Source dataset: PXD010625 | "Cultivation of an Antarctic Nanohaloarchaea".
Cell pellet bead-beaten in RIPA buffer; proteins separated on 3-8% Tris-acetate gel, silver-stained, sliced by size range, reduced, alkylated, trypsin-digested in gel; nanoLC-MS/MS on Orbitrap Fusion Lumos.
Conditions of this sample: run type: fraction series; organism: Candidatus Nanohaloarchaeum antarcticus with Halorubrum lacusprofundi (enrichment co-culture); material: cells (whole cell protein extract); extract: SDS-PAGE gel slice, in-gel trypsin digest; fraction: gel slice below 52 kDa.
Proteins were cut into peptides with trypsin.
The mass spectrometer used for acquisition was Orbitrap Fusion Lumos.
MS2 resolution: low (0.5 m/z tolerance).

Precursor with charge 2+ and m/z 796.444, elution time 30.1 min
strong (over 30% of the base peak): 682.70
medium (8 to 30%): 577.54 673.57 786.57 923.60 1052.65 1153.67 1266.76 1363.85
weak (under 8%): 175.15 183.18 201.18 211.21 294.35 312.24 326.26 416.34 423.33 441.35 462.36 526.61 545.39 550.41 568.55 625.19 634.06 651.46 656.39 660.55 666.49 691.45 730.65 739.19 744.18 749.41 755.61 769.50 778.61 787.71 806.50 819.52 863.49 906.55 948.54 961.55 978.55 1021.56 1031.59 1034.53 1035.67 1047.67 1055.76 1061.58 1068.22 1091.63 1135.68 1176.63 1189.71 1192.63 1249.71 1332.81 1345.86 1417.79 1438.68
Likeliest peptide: DIPLTEHIQELKR (confidence 99%)
Mods: none; Molecular formula: C70H118N20O22; Explained intensity: 77%; Bonds covered: 10 of 12; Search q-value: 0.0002; Residues whose order the peaks leave open: I8-Q9, L11-K12
Interpreted peaks: 175.15: y1, 416.34: y3, 545.39: y4, 786.57: y6, 923.60: y7, 462.36: y7 2+, 1052.65: y8, 1153.67: y9, 577.54: y9 2+, 1266.76: y10, 634.06: y10 2+, 1363.85: y11, 682.70: y11 2+, 739.19: y12 2+, 326.26: b3, 806.50: b7, 1176.63: b10, 1417.79: b12, 1035.67: y8-NH3, 211.21: b2-H2O, 201.18: a2, 673.57: y5 or y11-H2O 2+